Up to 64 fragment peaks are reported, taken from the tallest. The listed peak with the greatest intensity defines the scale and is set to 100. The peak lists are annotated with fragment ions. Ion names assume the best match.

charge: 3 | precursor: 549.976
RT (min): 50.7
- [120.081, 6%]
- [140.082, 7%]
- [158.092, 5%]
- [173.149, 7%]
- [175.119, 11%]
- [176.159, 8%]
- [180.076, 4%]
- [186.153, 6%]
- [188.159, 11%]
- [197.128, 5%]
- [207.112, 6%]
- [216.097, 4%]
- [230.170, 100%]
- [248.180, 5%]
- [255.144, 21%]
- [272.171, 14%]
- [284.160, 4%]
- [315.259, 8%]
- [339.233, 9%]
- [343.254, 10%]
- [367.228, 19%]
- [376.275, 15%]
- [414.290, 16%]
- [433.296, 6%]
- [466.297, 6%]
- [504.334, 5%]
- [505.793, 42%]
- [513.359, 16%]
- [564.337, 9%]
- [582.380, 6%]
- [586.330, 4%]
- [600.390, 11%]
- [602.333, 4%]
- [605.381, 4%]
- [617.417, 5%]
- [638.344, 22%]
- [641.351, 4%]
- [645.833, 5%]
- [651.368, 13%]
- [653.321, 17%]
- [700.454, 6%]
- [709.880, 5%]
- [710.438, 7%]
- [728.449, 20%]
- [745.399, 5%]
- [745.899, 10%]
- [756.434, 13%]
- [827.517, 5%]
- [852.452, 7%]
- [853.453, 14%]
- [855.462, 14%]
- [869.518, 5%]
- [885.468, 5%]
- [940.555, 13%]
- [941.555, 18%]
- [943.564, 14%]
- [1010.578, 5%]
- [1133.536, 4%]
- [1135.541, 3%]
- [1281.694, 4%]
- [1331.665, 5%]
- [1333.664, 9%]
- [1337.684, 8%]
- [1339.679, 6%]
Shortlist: unknown
Precursor neutral mass: 1646.906 Da

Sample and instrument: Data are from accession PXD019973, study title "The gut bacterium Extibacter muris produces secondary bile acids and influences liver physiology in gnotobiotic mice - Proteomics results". The sample under study is from Mus musculus. Sample conditions: material: liver. Peptides were produced with trypsin as the protease. Note that the instrument was Q Exactive HF.